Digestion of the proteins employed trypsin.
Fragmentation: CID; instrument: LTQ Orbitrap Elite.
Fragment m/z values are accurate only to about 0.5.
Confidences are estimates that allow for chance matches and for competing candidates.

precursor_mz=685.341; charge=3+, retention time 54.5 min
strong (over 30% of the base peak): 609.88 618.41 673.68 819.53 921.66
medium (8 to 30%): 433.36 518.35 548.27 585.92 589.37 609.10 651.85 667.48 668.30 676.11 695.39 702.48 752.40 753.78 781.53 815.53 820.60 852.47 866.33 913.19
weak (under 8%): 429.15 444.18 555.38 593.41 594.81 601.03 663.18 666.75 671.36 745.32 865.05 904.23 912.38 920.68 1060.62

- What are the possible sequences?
  VLLDLHGAPGSQNGFDNSGR, 0.99

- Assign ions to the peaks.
  433.36 [y4] | 548.27 [y5] | 585.92 [b12-H2O++] | 594.81 [b12++] | 618.41 [y12++] | 651.85 [b13++] | 671.36 [b14-H2O++] | 695.39 [y6] | 752.40 [y7] | 753.78 [b15++] | 819.53 [b8] | 820.60 [b8 isotope] | 865.05 [y17++] | 866.33 [y8] | 921.66 [y18++] | 1060.62 [b11]